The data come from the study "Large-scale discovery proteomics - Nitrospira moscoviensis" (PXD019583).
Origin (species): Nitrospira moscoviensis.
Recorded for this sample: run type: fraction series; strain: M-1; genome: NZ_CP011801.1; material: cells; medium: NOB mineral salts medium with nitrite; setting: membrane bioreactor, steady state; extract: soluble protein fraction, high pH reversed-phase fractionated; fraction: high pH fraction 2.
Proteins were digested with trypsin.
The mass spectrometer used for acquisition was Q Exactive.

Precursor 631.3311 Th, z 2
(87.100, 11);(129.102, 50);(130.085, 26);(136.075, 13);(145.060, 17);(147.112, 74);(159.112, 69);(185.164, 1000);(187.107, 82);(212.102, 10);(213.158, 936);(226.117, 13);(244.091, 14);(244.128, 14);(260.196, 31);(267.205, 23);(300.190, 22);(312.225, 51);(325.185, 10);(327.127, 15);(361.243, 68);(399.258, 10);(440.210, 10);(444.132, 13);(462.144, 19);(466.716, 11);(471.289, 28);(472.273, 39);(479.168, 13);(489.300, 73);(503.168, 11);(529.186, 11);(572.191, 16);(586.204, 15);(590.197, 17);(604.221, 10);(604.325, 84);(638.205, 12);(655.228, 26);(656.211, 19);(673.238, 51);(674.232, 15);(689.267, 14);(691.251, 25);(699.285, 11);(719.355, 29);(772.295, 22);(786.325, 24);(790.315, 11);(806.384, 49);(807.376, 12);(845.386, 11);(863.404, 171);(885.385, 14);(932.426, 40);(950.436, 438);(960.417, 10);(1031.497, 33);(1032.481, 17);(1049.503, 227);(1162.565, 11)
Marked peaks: 147.112: y1 +K, 260.196: y2 +I, 361.243: y3 +T, 489.300: y4 +Q, 604.325: y5 +D, 719.355: y6 +D, 806.384: y7 +S, 863.404: y8 +G, 950.436: y9 +S, 1049.503: y10 +V, 213.158: b2 +VL, 312.225: b3 +V, 399.258: b4 +S, 129.102: y1-18, 130.085: y1-17, 471.289: y4-18, 472.273: y4-17, 932.426: y9-18, 466.716: y9-18^2, 1031.497: y10-18, 1032.481: y10-17, 185.164: a2, 145.060: int(SG), 159.112: int(VS-28), 187.107: int(VS), 226.117: int(VSG-18), 244.091: int(DQ), 244.128: int(VSG), 300.190: int(LVS)
Proposed sequence: VLVSGSDDQTIK (0.99)
Formula: C53H92N14O21; Explained intensity: 88%; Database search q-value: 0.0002; Protein match: Uncharacterized protein (NITMOv2_3628, A0A0K2GGD6); Residues: 303-314; Organism: Nitrospira moscoviensis; Order taken from the database: V1-L2